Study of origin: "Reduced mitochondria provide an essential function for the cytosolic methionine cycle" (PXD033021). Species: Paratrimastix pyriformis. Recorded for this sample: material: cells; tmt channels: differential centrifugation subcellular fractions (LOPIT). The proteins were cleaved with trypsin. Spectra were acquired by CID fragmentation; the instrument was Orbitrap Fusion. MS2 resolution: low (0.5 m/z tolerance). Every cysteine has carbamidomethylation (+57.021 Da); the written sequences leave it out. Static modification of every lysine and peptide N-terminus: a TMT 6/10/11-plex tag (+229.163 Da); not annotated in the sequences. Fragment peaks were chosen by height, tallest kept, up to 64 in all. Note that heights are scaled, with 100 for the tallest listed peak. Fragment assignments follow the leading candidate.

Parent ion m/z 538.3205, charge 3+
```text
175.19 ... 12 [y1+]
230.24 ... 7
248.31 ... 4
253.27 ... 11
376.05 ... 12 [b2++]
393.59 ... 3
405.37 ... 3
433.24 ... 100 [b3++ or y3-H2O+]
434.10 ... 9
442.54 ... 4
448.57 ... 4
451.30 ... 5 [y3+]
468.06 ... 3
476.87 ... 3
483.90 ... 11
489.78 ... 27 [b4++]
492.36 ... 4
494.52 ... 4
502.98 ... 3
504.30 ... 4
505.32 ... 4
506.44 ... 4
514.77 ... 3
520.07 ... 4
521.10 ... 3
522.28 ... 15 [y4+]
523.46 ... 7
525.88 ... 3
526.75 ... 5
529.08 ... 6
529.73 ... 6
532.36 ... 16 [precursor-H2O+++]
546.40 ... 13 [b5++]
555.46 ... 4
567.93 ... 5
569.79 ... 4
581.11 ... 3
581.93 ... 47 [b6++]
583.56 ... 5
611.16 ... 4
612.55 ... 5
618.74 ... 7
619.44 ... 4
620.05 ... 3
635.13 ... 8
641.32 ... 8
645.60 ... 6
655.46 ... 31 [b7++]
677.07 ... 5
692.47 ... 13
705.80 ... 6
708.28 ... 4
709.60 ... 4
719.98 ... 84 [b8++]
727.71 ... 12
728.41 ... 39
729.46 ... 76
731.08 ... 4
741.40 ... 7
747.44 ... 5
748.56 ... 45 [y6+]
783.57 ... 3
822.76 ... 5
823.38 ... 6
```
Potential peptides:
  YKDLLAFER - 0.99
Mods: only the fixed ones
Theoretical neutral mass: 1611.9390 Da
Matched intensity: 52%
Bonds covered: 7 of 8
Organism: Paratrimastix pyriformis
Observed mass: 1611.940 Da
Stretches of unproven order: Y1-K2